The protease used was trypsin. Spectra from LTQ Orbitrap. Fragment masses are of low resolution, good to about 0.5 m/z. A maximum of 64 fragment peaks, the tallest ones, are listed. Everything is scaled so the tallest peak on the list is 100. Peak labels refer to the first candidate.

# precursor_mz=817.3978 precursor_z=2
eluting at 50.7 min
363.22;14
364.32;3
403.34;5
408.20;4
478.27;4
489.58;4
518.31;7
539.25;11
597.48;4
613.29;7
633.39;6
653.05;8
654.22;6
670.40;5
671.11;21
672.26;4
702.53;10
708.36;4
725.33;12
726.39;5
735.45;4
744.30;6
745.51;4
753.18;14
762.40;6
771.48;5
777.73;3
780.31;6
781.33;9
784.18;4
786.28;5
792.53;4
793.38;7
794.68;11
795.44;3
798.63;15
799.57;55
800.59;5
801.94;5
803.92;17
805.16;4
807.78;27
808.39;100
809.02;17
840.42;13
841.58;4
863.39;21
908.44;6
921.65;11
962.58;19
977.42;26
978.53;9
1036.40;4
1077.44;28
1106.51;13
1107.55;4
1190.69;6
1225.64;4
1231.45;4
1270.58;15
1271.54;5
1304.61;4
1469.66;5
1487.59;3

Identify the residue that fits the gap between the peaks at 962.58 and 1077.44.
Subtraction gives 114.86, which matches the residue mass of aspartate (D) (115.03).

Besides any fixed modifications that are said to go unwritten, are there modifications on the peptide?
None.

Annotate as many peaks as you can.
403.34 y3 | 518.31 y4 | 539.25 b5-18 or y9^2+ | 633.39 y5 | 653.05 y11^2+ | 702.53 y12^2+ | 753.18 y13^2+ or b7-18 | 762.40 y6 | 771.48 b7 | 808.39 precursor-18^2+ | 863.39 y7 | 962.58 y8 | 1077.44 y9 | 1190.69 y10 | 1231.45 b11 | 1304.61 y11 | 1469.66 b13-18 | 1487.59 b13

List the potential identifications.
ETVNLDVTEDDKQK, probability 99%

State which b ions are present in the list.
b7, b11 and b13.

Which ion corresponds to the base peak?
m/z: 808.39 | Ion: precursor-18^2+ | Description: the whole peptide after loss of water